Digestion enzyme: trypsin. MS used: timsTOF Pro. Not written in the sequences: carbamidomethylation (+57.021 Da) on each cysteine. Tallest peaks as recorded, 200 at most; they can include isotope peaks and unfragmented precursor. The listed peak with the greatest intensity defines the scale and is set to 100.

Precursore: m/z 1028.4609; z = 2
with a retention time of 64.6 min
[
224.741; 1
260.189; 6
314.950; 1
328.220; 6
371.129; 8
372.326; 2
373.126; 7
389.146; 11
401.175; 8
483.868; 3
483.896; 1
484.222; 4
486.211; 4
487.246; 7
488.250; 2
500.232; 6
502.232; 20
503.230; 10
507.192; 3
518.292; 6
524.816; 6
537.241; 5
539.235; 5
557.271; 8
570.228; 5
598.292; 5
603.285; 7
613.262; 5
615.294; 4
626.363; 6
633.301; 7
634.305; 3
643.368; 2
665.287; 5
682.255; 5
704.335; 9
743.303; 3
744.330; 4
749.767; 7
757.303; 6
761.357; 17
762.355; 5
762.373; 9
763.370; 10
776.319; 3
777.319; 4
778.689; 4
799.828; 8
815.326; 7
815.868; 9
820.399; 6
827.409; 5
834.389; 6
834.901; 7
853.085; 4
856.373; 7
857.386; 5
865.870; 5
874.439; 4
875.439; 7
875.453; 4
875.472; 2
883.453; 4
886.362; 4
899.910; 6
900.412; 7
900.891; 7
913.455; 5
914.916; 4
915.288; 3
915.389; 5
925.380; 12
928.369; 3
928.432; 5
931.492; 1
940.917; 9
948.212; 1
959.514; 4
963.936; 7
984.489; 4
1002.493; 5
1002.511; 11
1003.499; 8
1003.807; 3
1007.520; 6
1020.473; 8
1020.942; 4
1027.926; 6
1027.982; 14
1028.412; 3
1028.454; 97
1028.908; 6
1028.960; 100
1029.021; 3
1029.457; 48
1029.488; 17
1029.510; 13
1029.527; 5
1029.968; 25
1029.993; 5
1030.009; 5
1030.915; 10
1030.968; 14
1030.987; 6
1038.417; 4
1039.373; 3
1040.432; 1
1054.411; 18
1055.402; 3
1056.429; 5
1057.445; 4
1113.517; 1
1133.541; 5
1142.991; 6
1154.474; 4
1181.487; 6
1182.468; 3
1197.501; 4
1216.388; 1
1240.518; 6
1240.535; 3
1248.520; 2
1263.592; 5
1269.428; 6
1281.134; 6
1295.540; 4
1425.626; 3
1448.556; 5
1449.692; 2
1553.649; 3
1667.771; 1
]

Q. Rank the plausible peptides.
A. EQMLEYMEQLQEEDLK, almost certain, 99%

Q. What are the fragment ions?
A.
m/z 633.301: y5+
m/z 761.357: y6+
m/z 874.439: y7+
m/z 1002.511: y8+
m/z 1425.626: y11+
m/z 1667.771: y13+
m/z 834.389: y13++
m/z 899.910: y14++
m/z 963.936: y15++
m/z 389.146: b3+
m/z 502.232: b4+
m/z 925.380: b7+
m/z 1054.411: b8+
m/z 1182.468: b9+
m/z 1295.540: b10+
m/z 487.246: y4-NH3+
m/z 615.294: y5-H2O+
m/z 744.330: y6-NH3+
m/z 984.489: y8-H2O+
m/z 1113.517: y9-H2O+
m/z 557.271: y9-H2O++
m/z 704.335: y11-H2O++
m/z 371.129: b3-H2O+
m/z 484.222: b4-H2O+
m/z 613.262: b5-H2O+
m/z 776.319: b6-H2O+
m/z 777.319: b6-NH3+
m/z 1154.474: a9+
m/z 1028.454: p++
m/z 500.232: int. LQEE
m/z 488.250: y4-NH3+ M+1
m/z 634.305: y5+ M+1
m/z 762.355: y6+ M+1
m/z 900.412: y14++ M+1
m/z 1028.960: p++ M+1
m/z 1029.457: p++ M+2